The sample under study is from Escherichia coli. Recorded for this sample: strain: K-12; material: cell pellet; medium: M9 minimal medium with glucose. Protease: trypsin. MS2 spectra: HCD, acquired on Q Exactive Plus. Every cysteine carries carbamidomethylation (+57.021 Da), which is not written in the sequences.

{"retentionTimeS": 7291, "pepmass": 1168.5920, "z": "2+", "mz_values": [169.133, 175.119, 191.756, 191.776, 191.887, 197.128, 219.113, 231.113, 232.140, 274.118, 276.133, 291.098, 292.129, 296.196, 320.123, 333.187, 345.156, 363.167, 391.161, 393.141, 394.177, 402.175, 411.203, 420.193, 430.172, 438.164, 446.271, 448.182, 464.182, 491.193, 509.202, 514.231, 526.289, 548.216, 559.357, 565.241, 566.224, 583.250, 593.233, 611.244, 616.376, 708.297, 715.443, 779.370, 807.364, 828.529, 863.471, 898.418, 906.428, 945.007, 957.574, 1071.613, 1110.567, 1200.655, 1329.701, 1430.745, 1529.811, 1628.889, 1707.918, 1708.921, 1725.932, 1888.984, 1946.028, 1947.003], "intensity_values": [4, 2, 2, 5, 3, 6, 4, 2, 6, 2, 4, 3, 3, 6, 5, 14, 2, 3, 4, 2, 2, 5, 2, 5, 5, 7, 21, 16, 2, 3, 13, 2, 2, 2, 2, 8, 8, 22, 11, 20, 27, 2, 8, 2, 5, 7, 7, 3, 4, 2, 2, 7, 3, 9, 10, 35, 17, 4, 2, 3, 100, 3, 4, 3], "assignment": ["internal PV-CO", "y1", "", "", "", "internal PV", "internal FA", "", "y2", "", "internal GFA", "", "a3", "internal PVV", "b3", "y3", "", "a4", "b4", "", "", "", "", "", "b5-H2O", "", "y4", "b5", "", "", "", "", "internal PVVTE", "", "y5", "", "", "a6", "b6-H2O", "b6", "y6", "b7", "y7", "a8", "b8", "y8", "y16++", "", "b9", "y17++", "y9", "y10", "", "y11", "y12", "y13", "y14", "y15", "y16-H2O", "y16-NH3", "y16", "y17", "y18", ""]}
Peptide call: N[Deamidated]GFAGYPVVTEENELVGIITGR (very high, 98%)
Mods: deamidation on N1
Formula: C104H162N26O35
Theoretical neutral mass: 2335.1696 Da
Mass error: -0.1 ppm
Intensity explained: 82%
Bond coverage: 19 of 21
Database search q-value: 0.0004
Taxon: Escherichia coli
Observed mass: 2335.169 Da